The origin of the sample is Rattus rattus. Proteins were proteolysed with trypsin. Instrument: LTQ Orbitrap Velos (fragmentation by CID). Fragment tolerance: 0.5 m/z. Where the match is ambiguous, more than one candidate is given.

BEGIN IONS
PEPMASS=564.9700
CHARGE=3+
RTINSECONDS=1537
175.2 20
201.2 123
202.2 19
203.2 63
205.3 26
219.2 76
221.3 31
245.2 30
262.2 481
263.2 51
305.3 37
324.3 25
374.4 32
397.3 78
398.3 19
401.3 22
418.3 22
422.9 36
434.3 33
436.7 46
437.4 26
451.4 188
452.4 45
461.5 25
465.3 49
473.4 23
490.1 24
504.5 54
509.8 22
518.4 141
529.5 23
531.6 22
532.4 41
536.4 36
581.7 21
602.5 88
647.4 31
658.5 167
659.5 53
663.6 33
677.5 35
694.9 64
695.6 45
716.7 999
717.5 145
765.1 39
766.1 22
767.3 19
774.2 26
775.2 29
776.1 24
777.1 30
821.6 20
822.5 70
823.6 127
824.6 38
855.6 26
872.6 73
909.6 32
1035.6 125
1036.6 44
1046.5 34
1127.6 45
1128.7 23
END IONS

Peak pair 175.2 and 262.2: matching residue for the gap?
It works out to 87.0, which fits serine (S) (residue mass 87.0).

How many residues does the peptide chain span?
Residues: 13.

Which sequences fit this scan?
[iTRAQ8plex]-GREPGAYPALDSR [confident]

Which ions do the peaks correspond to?
m/z 175.2: y1 +R
m/z 262.2: y2 +S
m/z 658.5: y6
m/z 821.6: y7 +Y
m/z 1046.5: y10 +PGA
m/z 518.4: b2 +[iTRAQ8plex]-GR
m/z 647.4: b3 +E
m/z 872.6: b6 +PGA
m/z 1035.6: b7 +Y
m/z 602.5: b9²⁺ +PA
m/z 716.7: b11²⁺ +LD
m/z 245.2: y2-NH3
m/z 855.6: b6-NH3
m/z 659.5: y6+i
m/z 1036.6: b7+i